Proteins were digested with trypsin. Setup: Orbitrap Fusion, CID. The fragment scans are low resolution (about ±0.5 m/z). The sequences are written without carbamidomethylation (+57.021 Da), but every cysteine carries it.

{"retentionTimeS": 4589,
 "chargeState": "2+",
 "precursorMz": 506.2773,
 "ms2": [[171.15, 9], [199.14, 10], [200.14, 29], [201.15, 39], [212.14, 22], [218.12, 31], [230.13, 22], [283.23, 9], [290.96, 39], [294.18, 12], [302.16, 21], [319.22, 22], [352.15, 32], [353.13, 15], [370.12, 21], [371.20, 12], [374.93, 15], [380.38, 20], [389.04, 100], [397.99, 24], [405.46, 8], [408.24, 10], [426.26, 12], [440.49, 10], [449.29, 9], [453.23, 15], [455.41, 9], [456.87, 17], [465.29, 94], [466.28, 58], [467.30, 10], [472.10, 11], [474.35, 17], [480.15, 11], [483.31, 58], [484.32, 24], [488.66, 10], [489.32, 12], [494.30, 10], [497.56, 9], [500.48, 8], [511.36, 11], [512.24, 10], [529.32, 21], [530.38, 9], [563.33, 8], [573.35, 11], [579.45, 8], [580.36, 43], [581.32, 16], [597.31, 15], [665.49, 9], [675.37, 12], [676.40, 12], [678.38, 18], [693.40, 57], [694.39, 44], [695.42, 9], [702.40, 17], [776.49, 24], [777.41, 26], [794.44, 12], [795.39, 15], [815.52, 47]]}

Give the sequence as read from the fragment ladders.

The neutral mass is 1010.540 Da for the 2+ precursor at m/z 506.2773.

y ladder, starting at 19.018 for water plus a proton, read from the C-terminus:
y2 218.12: +199.10 = tentatively A + K/Q, order unknown
y3 319.22: +101.10 = T
y5 529.32: +210.10 = tentatively L/I + P, order unknown
From the end of the y ladder to the whole peptide (MH+): 482.23 = a gap, not read here

The b ions, taken from the N-terminus, build up from a proton (1.007):
b2 212.14: +211.13 = tentatively N + P, order unknown
b3 283.23: +71.09 = A
b4 370.12: +86.89 = S
b5 483.31: +113.19 = L/I
b6 580.36: +97.05 = P
b7 693.40: +113.04 = L/I
b8 794.44: +101.04 = T
How far from the last b ion to MH+ minus water? 199.10 = tentatively A + K/Q, order unknown

These steps get as far as (211.13 Da)ASLPLT(199.10 Da), leaving the gaps open. L is written for L/I.

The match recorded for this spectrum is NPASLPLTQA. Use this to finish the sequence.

Gap 211.13 -> NP (211.096)
Gap 199.10 -> QA (199.096)
The peptide's calculated mass is 1010.540 Da.

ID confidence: almost certain, 99%
Interpreted peaks: y2+ at 218.12; y3+ at 319.22; y5+ at 529.32; b2+ at 212.14; b3+ at 283.23; b4+ at 370.12; b5+ at 483.31; b6+ at 580.36; b7+ at 693.40; b8+ at 794.44; y2-H2O+ at 200.14; y2-NH3+ at 201.15; y3-NH3+ at 302.16; b4-H2O+ at 352.15; b5-H2O+ at 465.29; b6-NH3+ at 563.33; b7-H2O+ at 675.37; b7-NH3+ at 676.40; b8-H2O+ at 776.49; b8-NH3+ at 777.41; precursor-H2O++ at 497.56; b5+ M+1 at 484.32; y5+ M+1 at 530.38; b6+ M+1 at 581.32